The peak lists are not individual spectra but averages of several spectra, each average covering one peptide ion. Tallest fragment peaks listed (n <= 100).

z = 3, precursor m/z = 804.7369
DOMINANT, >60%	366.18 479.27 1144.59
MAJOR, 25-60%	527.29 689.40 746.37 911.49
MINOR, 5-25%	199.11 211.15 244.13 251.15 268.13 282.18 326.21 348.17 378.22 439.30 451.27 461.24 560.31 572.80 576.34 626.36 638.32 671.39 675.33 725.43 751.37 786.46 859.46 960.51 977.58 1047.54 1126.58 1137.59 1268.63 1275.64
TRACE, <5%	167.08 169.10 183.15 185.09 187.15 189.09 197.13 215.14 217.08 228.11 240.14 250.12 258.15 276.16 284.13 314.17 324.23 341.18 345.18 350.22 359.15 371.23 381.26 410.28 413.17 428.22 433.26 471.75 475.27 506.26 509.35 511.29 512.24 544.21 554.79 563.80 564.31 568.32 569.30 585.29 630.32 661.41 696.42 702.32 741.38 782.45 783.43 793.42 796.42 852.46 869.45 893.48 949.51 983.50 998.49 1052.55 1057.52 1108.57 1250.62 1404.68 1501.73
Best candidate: SEKPAIVGEPEMPSTIADVGQEK, confident
Calculated mass: 2411.1890 Da
Matched intensity: 49%
Cleavages seen: 17 of 22
Order not shown by the fragments: S1-E2, P4-I6, G20-Q21, E22-K23
Identified fragments: y11 at 1144.59; y7 at 746.37; b9 at 911.49; y4 at 461.24; y11^2 at 572.80; b11 at 1137.59; y5 at 560.31; b12 at 1268.63; y10 at 1047.54; y8 at 859.46; y9 at 960.51; y6 at 675.33; b7 at 725.43; b6 at 626.36; y14^2 at 751.37; y12 at 1275.64; y12^2 at 638.32; internal PAI at 282.18; y11-H2O at 1126.58; internal PS at 185.09; y14 at 1501.73; internal PSTIAD at 585.29; b8 at 782.45; internal PA at 169.10; internal KPAI at 410.28; internal PAIV at 381.26; b9-H2O at 893.48; internal TI at 215.14; y2-H2O at 258.15; y2 at 276.16; b11^2 at 569.30; internal TI-H2O at 197.13; y13 at 1404.68; b17^2 at 869.45; b12-H2O at 1250.62; internal GEPE at 413.17; y11-H2O^2 at 563.80; b2 at 217.08; internal GEP at 284.13; internal PS-H2O at 167.08; internal TI-CO at 187.15; y9-H2O^2 at 471.75; b3 at 345.18; a2 at 189.09

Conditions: organism=Escherichia coli. The peptide ions were fragmented by HCD.